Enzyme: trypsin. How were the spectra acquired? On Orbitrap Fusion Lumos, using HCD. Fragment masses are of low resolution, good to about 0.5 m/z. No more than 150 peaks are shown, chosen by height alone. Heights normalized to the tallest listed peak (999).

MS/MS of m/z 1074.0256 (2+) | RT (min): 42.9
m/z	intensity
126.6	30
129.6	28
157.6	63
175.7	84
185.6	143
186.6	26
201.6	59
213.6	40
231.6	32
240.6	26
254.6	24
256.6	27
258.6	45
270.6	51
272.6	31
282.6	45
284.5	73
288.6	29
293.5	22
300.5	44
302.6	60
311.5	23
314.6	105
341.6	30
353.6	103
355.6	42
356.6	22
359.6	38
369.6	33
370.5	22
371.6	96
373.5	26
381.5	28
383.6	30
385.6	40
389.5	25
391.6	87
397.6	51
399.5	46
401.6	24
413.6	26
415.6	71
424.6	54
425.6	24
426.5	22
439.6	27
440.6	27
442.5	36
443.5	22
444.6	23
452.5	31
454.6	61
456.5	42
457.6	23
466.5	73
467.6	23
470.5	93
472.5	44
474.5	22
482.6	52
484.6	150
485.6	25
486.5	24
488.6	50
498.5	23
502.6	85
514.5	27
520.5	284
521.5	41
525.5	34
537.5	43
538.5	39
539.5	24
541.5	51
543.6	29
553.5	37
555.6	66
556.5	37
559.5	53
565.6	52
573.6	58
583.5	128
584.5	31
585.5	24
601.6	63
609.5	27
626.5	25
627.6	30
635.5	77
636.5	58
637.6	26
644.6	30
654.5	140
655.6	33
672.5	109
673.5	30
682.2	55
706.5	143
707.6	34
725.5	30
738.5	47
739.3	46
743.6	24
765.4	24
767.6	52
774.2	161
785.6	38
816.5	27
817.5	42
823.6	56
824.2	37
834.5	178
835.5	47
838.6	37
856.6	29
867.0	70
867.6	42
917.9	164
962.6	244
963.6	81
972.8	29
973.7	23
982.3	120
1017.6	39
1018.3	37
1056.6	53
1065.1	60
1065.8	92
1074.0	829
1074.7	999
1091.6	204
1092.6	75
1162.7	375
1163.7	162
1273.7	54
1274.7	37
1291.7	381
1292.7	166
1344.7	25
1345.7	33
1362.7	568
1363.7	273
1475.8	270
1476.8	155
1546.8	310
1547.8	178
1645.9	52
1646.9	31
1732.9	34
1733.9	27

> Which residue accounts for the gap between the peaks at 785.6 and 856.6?
They sit 71.0 apart, and that matches alanine (A) (residue mass 71.0).

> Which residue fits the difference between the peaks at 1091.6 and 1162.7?
The gap equals 71.1 and corresponds to alanine (A), which has a residue mass of 71.0.

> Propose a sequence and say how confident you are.
LAETSVALAEAEKQADESER, probability 99%

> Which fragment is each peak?
520.5 -> y4; 635.5 -> y5; 706.5 -> y6; 834.5 -> y7; 962.6 -> y8; 1091.6 -> y9; 1162.7 -> y10; 1291.7 -> y11; 1362.7 -> y12; 682.2 -> y12(2+); 1475.8 -> y13; 738.5 -> y13(2+); 1546.8 -> y14; 774.2 -> y14(2+); 1645.9 -> y15; 823.6 -> y15(2+); 1732.9 -> y16; 867.0 -> y16(2+); 917.9 -> y17(2+); 982.3 -> y18(2+); 1017.6 -> y19(2+); 601.6 -> b6; 672.5 -> b7; 785.6 -> b8; 856.6 -> b9; 1056.6 -> b11; 816.5 -> y7-18; 817.5 -> y7-17; 1273.7 -> y11-18; 1344.7 -> y12-18; 1345.7 -> y12-17; 583.5 -> b6-18; 654.5 -> b7-18; 767.6 -> b8-18; 838.6 -> b9-18; 644.6 -> a7; 1065.1 -> precursor-18(2+); 521.5 -> y4+i; 584.5 -> b6-18+i; 655.6 -> b7-18+i; 673.5 -> b7+i; 707.6 -> y6+i; 835.5 -> y7+i; 963.6 -> y8+i; 1092.6 -> y9+i; 1163.7 -> y10+i; 1292.7 -> y11+i; 1363.7 -> y12+i; 1476.8 -> y13+i; 1547.8 -> y14+i; 1646.9 -> y15+i; 1733.9 -> y16+i

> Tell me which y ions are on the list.
y4, y5, y6, y7, y8, y9, y10, y11, y12, y13, y14, y15, y16, y17, y18 and y19.

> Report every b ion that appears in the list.
b6, b7, b8, b9 and b11.